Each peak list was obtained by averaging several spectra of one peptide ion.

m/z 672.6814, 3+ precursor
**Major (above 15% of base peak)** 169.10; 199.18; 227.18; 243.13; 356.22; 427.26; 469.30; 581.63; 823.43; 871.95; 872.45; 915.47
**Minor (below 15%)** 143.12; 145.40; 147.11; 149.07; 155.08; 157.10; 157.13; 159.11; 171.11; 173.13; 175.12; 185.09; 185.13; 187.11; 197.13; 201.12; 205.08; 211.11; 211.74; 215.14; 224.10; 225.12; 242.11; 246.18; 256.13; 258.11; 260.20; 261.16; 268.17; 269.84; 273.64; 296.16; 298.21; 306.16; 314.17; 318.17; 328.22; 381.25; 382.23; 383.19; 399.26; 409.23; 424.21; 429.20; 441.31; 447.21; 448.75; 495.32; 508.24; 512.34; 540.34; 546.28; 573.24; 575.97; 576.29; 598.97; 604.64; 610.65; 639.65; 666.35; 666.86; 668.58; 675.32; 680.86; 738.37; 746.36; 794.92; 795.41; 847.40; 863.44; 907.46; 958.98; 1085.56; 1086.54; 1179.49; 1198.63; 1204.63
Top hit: VSSPGLDRPLFTAEHYAR [99%]
Mods: none; Backbone bonds with an ion: 13 of 17; Residues whose order the peaks leave open: P9-F11, H15-A17
Assigned peaks: 175.12 [y1]; 546.28 [y4]; 273.64 [y4++]; 675.32 [y5]; 746.36 [y6]; 847.40 [y7]; 424.21 [y7++]; 1204.63 [y10]; 680.86 [y11++]; 738.37 [y12++]; 794.92 [y13++]; 823.43 [y14++]; 871.95 [y15++]; 581.63 [y15+++]; 915.47 [y16++]; 610.65 [y16+++]; 958.98 [y17++]; 187.11 [b2]; 863.44 [y15-NH3++]; 169.10 [b2-H2O]; 256.13 [b3-H2O]; 795.41 [b8-NH3]; 159.11 [a2]; 224.10 [internal-SPG-H2O]; 242.11 [internal-SPG]; 268.17 [internal-PGL]; 383.19 [internal-PGLD]; 872.45 [y15++ M+1]

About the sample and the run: The specimen is from Escherichia coli. Fragment ions were generated by HCD.